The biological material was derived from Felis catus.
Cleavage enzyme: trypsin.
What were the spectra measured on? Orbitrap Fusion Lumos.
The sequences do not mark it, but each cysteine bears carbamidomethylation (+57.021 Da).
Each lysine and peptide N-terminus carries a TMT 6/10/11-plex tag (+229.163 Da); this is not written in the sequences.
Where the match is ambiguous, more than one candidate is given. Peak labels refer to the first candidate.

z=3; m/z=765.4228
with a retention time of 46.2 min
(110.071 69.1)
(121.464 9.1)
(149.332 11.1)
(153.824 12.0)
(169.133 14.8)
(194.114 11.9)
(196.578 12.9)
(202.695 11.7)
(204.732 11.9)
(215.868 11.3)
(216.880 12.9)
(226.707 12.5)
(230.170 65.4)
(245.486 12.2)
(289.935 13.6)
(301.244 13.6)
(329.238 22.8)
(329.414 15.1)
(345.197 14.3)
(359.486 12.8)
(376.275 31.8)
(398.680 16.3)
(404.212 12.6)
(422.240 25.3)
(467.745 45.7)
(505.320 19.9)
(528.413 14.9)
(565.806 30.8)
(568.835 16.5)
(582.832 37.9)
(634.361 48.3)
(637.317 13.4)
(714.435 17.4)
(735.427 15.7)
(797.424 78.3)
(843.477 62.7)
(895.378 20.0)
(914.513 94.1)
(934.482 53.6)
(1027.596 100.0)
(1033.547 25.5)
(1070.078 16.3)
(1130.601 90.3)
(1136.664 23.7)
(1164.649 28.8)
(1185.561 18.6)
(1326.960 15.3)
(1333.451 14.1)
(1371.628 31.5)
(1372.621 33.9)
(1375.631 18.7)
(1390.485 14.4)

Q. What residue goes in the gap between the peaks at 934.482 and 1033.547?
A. The separation is 99.065, consistent with valine (V) at residue mass 99.068.

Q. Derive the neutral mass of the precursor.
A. In daltons, 2293.247, from (m/z − 1.00728) × 3.

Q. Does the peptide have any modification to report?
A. No modifications to list.

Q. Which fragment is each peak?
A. y1 +K = 376.275, y2 +E = 505.320, y3 +E = 634.361, y4 +Y = 797.424, y5 +H = 934.482, y5²⁺ = 467.745, y6 +V = 1033.547, y7 +P = 1130.601, y7²⁺ = 565.806, b1 +V = 329.238, b5 = 714.435, b6 +E = 843.477, b7 +A = 914.513, b8 +L = 1027.596, b9 +H = 1164.649, b9²⁺ = 582.832, a1 = 301.244, a9 = 1136.664, Imm-H = 110.071, whole tag = 230.170

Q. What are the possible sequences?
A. VLGSQEALHPVHYEEK
Confidence in the match: secure

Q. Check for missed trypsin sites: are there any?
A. No, none.

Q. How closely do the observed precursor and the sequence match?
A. The error is -0.3 ppm, given a calculated m/z of 765.4230.

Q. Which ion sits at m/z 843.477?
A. m/z 843.477 is due to b6, that is, the first 6 residues (VLGSQE), charge 1+.

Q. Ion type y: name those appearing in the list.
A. y1, y2, y3, y4, y5, y6 and y7.